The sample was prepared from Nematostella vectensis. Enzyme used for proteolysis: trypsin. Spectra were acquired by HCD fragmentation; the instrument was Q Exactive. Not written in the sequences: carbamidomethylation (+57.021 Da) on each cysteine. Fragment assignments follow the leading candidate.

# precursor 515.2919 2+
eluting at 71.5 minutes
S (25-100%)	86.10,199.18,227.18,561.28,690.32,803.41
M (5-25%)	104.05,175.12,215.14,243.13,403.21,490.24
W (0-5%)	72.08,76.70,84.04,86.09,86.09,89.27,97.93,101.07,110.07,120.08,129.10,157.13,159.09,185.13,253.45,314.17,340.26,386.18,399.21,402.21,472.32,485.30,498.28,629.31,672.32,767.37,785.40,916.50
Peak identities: Imm-E-18 at 84.04; Imm-L/I at 86.10; Imm-M at 104.05; y1 at 175.12; a2 at 199.18; internal-IE-28 at 215.14; b2 at 227.18; internal-IE at 243.13; internal-IEA at 314.17; b3 at 340.26; y3-17 at 386.18; y7^2 at 402.21; y3 at 403.21; y4 at 490.24; y5 at 561.28; y6-18 at 672.32; y6 at 690.32; y7-18 at 785.40; y7 at 803.41
Putative IDs:
#1 LIIEASPMR | 0.99
Modifications: none | Chemical formula: C45H80N12O13S | Calculated monoisotopic mass: 1028.5689 Da | Mass error: +0.4 ppm | Backbone bonds with an ion: 6 of 8 | Taxon: Nematostella vectensis | Observed mass: 1028.569 Da | Specificity: one end was not made by the enzyme